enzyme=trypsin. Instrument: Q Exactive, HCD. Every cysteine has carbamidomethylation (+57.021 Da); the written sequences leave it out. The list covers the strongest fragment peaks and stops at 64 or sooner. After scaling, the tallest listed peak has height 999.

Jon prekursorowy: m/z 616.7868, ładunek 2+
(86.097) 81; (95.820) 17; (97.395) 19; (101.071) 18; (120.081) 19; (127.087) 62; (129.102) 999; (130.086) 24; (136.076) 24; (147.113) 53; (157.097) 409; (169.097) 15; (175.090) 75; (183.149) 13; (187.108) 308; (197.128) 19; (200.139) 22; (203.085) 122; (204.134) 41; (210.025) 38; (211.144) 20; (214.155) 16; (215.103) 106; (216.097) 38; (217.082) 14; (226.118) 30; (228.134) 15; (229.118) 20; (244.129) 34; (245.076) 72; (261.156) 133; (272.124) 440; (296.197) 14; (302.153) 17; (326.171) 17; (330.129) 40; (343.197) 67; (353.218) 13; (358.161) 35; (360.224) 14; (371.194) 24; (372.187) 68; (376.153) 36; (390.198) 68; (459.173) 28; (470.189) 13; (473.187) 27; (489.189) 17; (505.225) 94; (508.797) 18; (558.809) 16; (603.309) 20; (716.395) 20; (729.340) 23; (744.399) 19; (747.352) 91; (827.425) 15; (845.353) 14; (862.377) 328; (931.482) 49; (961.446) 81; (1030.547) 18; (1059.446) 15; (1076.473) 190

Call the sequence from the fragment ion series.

Precursor m/z 616.7868 at 2+ works out to 1231.559 Da neutral mass.

y ions: C-terminus first, starting mass water plus a proton (19.018):
y1 147.113: +128.095 = K
y2 261.156: +114.043 = N
y3 390.198: +129.042 = E
y4 505.225: +115.027 = D
y6 747.352: +242.127 = a gap (could be E + L/I, or K + N, in either order)
y7 862.377: +115.025 = D
y8 961.446: +99.069 = V
y9 1076.473: +115.027 = D
Mass difference, last y ion to MH+: 156.09 = a gap (could be R, or G + V, in either order)

b-ion ladder, read starting at the N-terminus, from a single proton (1.007):
b 157.097: +156.090 = a gap (could be R, or G + V, in either order)
b 272.124: +115.027 = D
b 371.194: +99.070 = V

Sequence with mass gaps: <156.090>DVD<242.127>DENK.

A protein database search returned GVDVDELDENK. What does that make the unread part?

The gap of 156.090 is GV, calculated 156.090.
The gap of 242.127 is EL, calculated 242.127.
The peptide's calculated mass is 1231.557 Da.

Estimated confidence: 99%
Marked peaks: 86.097 = L/I immonium, 129.102 = a2, 130.086 = y1-NH3, 147.113 = y1, 157.097 = b2, 187.108 = int VD-CO, 215.103 = int VD, 217.082 = int DE-CO, 229.118 = int LD, 244.129 = a3, 245.076 = int DE, 261.156 = y2, 272.124 = b3, 330.129 = int DVD, 343.197 = a4, 358.161 = int DEL, 371.194 = b4, 372.187 = y3-H2O, 390.198 = y3, 459.173 = int DVDE, 473.187 = int DELD, 505.225 = y4, 729.340 = y6-H2O, 747.352 = y6, 845.353 = y7-NH3, 862.377 = y7, 961.446 = y8, 1059.446 = y9-NH3, 1076.473 = y9